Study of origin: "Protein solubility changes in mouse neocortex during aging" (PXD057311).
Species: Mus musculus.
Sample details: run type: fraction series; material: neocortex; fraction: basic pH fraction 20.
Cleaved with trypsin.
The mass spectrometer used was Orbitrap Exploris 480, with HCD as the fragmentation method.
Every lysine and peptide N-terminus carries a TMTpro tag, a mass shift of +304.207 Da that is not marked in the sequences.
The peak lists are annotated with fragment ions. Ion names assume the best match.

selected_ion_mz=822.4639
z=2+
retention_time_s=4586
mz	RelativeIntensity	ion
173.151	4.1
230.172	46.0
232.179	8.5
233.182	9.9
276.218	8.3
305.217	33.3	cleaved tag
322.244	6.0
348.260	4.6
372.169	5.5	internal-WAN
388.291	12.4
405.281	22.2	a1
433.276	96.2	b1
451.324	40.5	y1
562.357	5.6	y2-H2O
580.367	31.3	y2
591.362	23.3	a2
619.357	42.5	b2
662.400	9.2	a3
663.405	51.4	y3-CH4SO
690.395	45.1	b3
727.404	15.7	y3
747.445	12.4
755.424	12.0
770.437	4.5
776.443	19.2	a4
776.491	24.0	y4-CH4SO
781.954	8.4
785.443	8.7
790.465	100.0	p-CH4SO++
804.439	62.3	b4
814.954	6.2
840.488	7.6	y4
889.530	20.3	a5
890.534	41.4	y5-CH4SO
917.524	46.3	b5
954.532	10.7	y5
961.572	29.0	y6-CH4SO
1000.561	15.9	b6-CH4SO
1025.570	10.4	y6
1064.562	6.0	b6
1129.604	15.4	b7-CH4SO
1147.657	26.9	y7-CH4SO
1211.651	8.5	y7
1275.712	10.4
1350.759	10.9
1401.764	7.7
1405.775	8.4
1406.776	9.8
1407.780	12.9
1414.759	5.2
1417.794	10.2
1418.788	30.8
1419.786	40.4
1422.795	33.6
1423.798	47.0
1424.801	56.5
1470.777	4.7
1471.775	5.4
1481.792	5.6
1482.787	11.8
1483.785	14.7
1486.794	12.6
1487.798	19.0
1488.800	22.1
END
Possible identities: {"QWANLM(+15.99)EK": 0.99}
Monoisotopic mass: 1642.8998 Da
Mass error: +8.2 ppm
Explained intensity: 62%
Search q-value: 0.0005
Protein: Apolipoprotein E (Apoe, P08226)
Precursor neutral mass: 1642.913 Da